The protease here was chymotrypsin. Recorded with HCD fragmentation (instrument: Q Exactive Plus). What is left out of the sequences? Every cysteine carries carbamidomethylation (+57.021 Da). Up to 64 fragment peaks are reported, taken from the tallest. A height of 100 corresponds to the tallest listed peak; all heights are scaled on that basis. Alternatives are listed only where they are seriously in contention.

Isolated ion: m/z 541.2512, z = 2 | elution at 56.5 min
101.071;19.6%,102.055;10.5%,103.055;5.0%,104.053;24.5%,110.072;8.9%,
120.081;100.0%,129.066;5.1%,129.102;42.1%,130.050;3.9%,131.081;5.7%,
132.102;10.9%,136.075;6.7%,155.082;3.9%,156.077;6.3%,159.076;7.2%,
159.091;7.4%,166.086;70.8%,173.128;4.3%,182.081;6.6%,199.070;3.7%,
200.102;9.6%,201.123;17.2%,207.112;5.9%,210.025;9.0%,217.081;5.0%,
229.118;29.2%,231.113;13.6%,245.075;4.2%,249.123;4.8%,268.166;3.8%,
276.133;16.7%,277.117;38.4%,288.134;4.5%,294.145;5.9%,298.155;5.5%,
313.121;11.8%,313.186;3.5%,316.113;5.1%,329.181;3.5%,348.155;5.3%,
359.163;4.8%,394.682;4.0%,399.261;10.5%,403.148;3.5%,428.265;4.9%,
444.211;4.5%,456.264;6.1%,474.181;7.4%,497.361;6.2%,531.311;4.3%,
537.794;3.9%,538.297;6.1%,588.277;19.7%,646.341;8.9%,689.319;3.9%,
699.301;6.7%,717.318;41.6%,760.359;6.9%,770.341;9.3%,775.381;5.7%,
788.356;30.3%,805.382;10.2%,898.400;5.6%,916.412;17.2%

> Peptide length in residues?
Length: 9 residues.

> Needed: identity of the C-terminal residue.
Phenylalanine, symbol F.

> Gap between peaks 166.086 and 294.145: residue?
The separation is 128.059, consistent with glutamine (Q) at residue mass 128.059.

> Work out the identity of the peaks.
| m/z | ion |
|---|---|
| 120.081 | F immonium |
| 166.086 | y1 |
| 717.318 | b6 |
| 277.117 | y2-NH3 |
| 788.356 | b7 |
| 588.277 | b5 |
| 101.071 | Q immonium |
| 916.412 | b8 |
| 276.133 | y2-H2O |
| 102.055 | E immonium |
| 200.102 | internal AQ |
| 770.341 | b7-H2O |
| 159.091 | W immonium |
| 159.076 | internal GT |
| 760.359 | a7 |
| 294.145 | y2 |
| 131.081 | internal GT-CO |
| 898.400 | b8-H2O |
| 298.155 | b2-NH3 |
| 348.155 | y3-NH3 |
| 316.113 | internal DEA |
| 217.081 | internal TD |
| 359.163 | b6++ |
| 245.075 | internal DE |
| 394.682 | b7++ |
| 199.070 | internal TD-H2O |
| 403.148 | internal GTDE |

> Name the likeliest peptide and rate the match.
KWGTDEAQF, almost certain

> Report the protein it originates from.
Annexin A6 (ANXA6, P08133), residues 191 to 199.

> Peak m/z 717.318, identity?
m/z 717.318 is assigned as b6, that is, the first 6 residues (KWGTDE), charge 1+.